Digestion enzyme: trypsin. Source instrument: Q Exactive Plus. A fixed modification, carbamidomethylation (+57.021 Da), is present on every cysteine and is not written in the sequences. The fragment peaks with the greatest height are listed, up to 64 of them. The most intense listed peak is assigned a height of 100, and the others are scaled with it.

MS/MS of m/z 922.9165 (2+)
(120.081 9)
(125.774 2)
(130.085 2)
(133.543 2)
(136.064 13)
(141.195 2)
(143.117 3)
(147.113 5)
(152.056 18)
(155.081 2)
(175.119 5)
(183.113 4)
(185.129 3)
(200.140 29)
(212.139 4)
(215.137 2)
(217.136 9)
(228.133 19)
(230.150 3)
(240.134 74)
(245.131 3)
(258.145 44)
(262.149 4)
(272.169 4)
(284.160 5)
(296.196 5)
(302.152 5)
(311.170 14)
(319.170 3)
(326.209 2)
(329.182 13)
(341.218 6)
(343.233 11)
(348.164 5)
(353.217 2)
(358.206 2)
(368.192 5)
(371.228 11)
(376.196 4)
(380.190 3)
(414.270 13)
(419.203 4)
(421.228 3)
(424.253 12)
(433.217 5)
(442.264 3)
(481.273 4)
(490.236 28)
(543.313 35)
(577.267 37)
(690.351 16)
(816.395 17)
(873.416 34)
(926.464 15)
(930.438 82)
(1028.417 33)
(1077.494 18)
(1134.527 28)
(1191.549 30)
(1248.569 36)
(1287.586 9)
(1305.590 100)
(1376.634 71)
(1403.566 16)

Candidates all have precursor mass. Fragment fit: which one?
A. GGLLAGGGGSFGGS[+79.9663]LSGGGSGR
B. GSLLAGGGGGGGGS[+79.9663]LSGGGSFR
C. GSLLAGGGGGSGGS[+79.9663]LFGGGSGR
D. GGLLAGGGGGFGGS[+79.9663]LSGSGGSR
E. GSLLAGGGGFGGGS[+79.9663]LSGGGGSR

Candidate E. Matched ions (b and y): 9 for A, 5 for B, 9 for C, 6 for D and 13 for E.

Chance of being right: 0.99
Fragment annotation:
immonium F 120.081
y1+ 175.119
int LA 185.129
a3+ 230.150
b3-H2O+ 240.134
b3+ 258.145
y2+ 262.149
y3+ 319.170
a4+ 343.233
b4-H2O+ 353.217
b4+ 371.228
y4+ 376.196
a5+ 414.270
b5-H2O+ 424.253
y5+ 433.217
b5+ 442.264
b6-H2O+ 481.273
y6+ 490.236
y7+ 577.267
y8+ 690.351
y10-H3PO4+ 816.395
y11-H3PO4+ 873.416
y12-H3PO4+ 930.438
y12+ 1028.417
y13-H3PO4+ 1077.494
y14-H3PO4+ 1134.527
y15-H3PO4+ 1191.549
y16-H3PO4+ 1248.569
y17-H3PO4+ 1305.590
y18-H3PO4+ 1376.634
y17+ 1403.566